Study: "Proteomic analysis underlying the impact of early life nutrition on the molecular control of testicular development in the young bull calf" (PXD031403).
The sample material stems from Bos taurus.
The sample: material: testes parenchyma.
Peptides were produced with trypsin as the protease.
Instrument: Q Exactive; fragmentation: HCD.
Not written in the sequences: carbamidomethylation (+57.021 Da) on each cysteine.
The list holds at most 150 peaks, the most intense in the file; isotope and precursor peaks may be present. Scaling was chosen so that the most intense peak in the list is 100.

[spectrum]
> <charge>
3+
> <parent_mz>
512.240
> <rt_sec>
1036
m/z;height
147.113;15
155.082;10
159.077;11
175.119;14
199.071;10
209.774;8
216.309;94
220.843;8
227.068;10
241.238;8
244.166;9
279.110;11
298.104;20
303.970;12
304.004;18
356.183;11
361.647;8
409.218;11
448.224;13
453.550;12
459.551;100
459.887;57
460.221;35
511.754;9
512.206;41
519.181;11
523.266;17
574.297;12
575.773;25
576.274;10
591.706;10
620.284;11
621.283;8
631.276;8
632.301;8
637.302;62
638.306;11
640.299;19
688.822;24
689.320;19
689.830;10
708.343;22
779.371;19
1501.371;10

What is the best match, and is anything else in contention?
* SAPETNSHHGLCPK - 99%

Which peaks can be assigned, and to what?
147.113 (y1), 159.077 (b2), 244.166 (y2), 356.183 (y6²⁺), 459.551 (y12³⁺), 459.887 (y12³⁺ 13C), 460.221 (y12³⁺ 13C2), 574.297 (y5), 575.773 (y10²⁺), 576.274 (y10²⁺ 13C), 640.299 (y11²⁺), 688.822 (y12²⁺), 689.320 (y12²⁺ 13C)